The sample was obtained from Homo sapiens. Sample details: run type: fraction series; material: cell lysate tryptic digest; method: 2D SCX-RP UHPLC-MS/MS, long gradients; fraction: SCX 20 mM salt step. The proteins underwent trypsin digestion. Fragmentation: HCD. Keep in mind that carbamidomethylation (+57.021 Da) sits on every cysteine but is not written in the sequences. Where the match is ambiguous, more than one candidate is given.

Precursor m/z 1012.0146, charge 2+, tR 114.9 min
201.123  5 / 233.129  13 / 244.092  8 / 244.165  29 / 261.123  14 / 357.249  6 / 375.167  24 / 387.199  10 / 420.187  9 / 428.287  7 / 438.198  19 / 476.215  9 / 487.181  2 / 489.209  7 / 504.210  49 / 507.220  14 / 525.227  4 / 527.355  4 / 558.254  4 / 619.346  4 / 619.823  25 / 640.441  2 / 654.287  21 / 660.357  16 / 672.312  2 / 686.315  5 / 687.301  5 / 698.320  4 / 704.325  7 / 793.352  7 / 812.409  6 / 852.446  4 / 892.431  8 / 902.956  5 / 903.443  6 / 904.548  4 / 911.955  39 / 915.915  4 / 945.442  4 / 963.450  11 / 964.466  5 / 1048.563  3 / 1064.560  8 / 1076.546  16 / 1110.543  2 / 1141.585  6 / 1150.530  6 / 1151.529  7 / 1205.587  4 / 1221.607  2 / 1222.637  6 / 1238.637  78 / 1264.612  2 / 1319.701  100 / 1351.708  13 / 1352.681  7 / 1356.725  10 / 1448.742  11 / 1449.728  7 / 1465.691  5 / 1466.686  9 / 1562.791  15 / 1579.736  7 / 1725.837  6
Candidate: SLPYNQ(+0.98)PGTCYTLVALPK
Probability correct: 0.95
Mods: deamidation on Q6 | Elemental formula: C92H143N21O28S | Calculated mass: 2022.0132 Da | Protein's organism: Homo sapiens | Neutral mass: 2022.015 Da | Residues whose order the peaks leave open: S1-L2, P7-C10, Y11-T12, P17-K18
Fragment matches:
201.123  b2+
244.165  y2+
357.249  y3+
375.167  internal-PYN
428.287  y4+
504.210  internal-PYNQ(+0.98)
527.355  y5+
558.254  b5-NH3+
640.441  y6+
660.357  y12++
686.315  b6-H2O+
687.301  b6-NH3+
704.325  b6+
902.956  y16-H2O++
903.443  y16-NH3++
904.548  y8+
911.955  y16++
1319.701  y12+
1448.742  y13+
1562.791  y14+
1725.837  y15+